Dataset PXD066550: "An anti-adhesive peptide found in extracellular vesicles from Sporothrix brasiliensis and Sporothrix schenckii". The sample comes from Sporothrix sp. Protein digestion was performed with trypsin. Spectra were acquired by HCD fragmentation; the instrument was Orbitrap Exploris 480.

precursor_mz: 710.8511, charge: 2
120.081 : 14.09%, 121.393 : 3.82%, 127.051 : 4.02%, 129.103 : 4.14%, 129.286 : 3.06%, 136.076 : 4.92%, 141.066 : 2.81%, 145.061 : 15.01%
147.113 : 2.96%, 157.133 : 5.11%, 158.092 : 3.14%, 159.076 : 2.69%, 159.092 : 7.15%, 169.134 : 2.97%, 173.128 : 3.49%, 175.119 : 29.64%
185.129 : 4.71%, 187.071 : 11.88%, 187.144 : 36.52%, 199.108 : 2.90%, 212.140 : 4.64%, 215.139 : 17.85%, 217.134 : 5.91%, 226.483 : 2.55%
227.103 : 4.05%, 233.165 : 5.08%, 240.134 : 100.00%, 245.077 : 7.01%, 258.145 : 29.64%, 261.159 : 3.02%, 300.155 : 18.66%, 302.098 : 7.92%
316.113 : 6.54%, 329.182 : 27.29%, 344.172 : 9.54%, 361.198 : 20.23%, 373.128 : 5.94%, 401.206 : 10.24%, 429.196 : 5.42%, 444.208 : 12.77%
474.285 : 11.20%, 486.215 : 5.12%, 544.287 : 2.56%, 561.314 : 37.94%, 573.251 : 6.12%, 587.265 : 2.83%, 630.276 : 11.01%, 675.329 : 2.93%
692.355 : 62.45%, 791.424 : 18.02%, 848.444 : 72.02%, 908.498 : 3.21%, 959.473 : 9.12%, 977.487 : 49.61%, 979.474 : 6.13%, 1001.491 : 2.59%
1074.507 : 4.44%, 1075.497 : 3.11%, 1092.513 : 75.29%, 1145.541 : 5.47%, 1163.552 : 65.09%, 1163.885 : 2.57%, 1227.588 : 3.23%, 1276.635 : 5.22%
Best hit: [Carbamyl]-TIADEGVMSLWR
Match confidence: 90%
Modifications: carbamylation on the N-terminus
Monoisotopic mass: 1419.6816 Da
Cleavages seen: 11 of 11
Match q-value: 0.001
Source protein: ADP/ATP translocase (PET9, A0ABP0CNR1)
Residues: 69-80
Neutral mass: 1419.688 Da
Order taken from the database: none
Fragment assignments: 145.061 [b1], 157.133 [internal IA-CO], 158.092 [y1-NH3], 159.076 [internal AD-CO], 159.092 [Imm-W], 175.119 [y1], 185.129 [internal IA], 187.071 [internal AD], 240.134 [b2-H2O], 245.077 [internal DE], 258.145 [b2], 300.155 [internal IAD], 302.098 [internal DEG], 316.113 [internal ADE], 329.182 [b3], 344.172 [y2-NH3], 361.198 [y2], 429.196 [internal IADE], 444.208 [b4], 474.285 [y3], 544.287 [y4-NH3], 561.314 [y4], 573.251 [b5], 630.276 [b6], 675.329 [y5-NH3], 692.355 [y5], 791.424 [y6], 848.444 [y7], 959.473 [y8-H2O], 977.487 [y8], 1074.507 [y9-H2O], 1075.497 [y9-NH3], 1092.513 [y9], 1145.541 [y10-H2O], 1163.552 [y10], 1276.635 [y11]